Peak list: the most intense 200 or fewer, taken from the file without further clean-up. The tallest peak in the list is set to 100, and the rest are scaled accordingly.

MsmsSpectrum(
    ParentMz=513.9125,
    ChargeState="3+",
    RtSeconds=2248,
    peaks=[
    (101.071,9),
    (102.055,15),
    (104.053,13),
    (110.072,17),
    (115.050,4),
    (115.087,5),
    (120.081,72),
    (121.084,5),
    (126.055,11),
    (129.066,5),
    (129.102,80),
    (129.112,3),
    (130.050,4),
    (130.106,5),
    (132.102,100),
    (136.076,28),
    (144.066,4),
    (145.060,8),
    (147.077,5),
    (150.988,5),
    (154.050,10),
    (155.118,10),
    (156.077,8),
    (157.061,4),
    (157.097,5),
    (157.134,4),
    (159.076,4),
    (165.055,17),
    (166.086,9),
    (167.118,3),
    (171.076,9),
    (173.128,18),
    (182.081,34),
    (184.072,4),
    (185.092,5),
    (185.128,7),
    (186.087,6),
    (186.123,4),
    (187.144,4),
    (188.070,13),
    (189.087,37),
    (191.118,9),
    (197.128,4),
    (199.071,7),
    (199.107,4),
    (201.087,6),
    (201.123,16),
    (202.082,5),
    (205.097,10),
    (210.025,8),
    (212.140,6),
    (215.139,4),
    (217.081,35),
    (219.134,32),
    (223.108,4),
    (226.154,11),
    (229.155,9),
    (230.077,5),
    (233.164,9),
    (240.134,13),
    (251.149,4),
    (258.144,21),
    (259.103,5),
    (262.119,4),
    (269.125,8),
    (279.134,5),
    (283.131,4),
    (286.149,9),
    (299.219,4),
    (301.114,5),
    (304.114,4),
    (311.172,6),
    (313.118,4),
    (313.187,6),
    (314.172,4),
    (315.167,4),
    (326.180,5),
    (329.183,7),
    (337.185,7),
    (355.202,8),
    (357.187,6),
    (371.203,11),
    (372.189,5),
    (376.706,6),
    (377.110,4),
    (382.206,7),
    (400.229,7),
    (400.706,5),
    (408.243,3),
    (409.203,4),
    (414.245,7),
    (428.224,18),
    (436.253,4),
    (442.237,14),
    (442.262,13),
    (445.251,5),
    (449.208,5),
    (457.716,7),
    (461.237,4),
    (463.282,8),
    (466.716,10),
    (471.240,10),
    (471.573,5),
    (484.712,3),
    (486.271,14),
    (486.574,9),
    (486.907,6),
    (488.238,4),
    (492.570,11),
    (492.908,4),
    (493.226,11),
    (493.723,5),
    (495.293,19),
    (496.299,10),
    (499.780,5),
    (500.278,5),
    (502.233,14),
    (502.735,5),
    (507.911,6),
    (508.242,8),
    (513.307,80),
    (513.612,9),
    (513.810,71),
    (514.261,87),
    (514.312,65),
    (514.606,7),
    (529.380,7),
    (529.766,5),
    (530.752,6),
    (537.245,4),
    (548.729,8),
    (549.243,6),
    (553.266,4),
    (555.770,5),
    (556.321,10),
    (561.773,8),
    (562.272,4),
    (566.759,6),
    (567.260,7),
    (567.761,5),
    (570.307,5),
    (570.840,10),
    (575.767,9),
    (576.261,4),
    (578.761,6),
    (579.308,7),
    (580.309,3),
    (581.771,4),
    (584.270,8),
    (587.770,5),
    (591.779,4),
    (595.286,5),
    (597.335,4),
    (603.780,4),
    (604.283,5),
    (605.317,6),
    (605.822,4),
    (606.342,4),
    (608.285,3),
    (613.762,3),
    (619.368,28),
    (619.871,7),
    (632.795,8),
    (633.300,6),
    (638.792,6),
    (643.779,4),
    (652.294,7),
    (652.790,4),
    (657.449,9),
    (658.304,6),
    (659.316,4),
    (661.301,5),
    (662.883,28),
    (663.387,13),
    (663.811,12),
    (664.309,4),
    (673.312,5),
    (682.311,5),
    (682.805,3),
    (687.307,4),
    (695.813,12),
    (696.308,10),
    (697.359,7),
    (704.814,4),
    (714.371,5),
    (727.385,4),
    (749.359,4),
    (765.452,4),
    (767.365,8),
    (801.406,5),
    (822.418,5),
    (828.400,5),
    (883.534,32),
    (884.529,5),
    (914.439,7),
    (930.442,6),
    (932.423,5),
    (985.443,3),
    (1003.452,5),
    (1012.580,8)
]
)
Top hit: ERAAKM(ox)NDAFGGGSL (high)
Formula: C63H102N20O23S; Precursor error: +0.6 ppm; Share of listed intensity explained: 26%; Bonds covered: 12 of 14; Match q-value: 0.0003; Protein: ATP synthase F(1) complex subunit alpha, mitochondrial (ATP5F1A, P25705); Protein's organism: Homo sapiens; Residues whose order the peaks leave open: E1-R2, M6-N7
Matched peaks: y1 132.102; immonium F 120.081; y2 219.134; y3-H2O 258.144; b4 428.224; y2-H2O 201.123; a1 102.055; b9++ 502.233; immonium M 104.053; b14-H2O++ 695.813; b9-H2O++ 493.226; b8++ 466.716; b5 556.321; b10++ 575.767; b2 286.149; b2-NH3 269.125; p-NH3+++ 508.242; b12++ 632.795; a4 400.229; b8-H2O++ 457.716; b10-NH3++ 567.260; b13-H2O++ 652.294; p-H2O+++ 507.911; b3 357.187; b12++ M+1 633.300; b10-H2O++ 566.759; int. NDA 301.114; immonium F M+1 121.084; b9-H2O++ M+1 493.723; b8 932.423; y5-H2O 372.189; b13++ 661.301; b9++ M+1 502.735; b9 1003.452; int. GGS 202.082; int. GGGS 259.103; b11++ 604.283; b10-NH3++ M+1 567.761; int. GGS-H2O 184.072; int. M(ox)ND 377.110; b7++ 409.203; y4-H2O 315.167; b14++ 704.814; b13-H2O++ M+1 652.790; int. FGG 262.119; immonium R 129.112; b9-H2O 985.443

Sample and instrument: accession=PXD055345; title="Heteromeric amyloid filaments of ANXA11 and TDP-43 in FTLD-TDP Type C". The sample originates from Homo sapiens. Conditions of this sample: material: prefrontal cortex, sarkosyl-insoluble filament extract; clinical group: FTLD-TDP type C; extract: sarkosyl-insoluble, chymotrypsin digest; fraction: 1. Enzyme used for proteolysis: chymotrypsin. Mass spectrometer: Q Exactive Plus. Fragmentation method: HCD.